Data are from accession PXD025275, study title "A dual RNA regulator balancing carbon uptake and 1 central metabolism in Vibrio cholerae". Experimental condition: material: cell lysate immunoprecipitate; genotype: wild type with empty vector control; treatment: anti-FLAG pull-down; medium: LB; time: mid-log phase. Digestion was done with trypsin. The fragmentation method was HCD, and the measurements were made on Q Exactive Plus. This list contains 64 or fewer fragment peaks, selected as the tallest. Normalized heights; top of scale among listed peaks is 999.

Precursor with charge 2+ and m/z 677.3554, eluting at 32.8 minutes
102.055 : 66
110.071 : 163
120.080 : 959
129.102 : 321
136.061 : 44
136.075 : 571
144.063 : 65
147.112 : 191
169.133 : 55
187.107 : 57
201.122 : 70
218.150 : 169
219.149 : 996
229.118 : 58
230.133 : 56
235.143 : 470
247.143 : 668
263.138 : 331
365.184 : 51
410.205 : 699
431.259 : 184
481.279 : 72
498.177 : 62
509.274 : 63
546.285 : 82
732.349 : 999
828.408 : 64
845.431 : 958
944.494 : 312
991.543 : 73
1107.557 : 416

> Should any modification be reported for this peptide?
No, none to report.

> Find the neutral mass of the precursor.
1352.696 Da = 2 × (m/z − 1.00728).

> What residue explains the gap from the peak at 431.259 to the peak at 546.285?
The spacing of 115.026 matches aspartate (D), whose residue mass is 115.027.

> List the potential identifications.
* FVYVIGEDNVAK (99%)

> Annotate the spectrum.
102.055 E immonium; 120.080 F immonium; 129.102 y1-H2O; 136.075 Y immonium; 147.112 y1; 201.122 y2-NH3; 218.150 y2; 219.149 a2; 235.143 int. VY-CO; 247.143 b2; 263.138 int. VY; 410.205 b3; 431.259 y4; 481.279 a4; 509.274 b4; 546.285 y5; 732.349 y7; 828.408 y8-NH3; 845.431 y8; 944.494 y9; 1107.557 y10